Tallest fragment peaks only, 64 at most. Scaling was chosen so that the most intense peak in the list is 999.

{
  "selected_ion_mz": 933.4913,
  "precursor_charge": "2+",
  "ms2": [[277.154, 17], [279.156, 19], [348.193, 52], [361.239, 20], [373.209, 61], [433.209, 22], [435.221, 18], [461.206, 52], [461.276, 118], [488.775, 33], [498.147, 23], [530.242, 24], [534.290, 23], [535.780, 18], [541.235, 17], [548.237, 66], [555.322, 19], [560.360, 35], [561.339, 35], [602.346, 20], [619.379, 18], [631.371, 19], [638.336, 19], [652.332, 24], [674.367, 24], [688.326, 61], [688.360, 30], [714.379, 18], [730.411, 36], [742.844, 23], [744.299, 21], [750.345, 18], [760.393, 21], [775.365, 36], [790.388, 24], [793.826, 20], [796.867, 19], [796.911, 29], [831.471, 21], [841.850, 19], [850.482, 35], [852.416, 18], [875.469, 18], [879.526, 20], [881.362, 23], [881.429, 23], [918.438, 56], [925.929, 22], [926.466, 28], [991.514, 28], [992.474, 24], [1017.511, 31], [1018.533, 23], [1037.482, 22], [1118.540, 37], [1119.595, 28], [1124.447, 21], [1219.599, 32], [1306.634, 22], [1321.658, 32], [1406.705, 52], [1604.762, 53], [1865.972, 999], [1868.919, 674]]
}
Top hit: YIAIVSTTVETK[Carboxymethyl]EPEK
Confidence in the match: 70%
Alternatives: none in contention
Interpreted peaks: 373.209: y(3); 688.360: y(5); 918.438: y(7); 1017.511: y(8); 1118.540: y(9); 1219.599: y(10); 1306.634: y(11); 277.154: b(2); 348.193: b(3); 461.276: b(4); 730.411: b(7)-H2O; 831.471: b(8)-H2O; 674.367: b(12)-NH3²⁺; 1865.972: parent

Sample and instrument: Organism: Mus musculus. Recorded for this sample: material: kidney. Digested with trypsin. Instrument used: timsTOF Pro. The software merged each recognised isotope cluster into one peak at charge 1.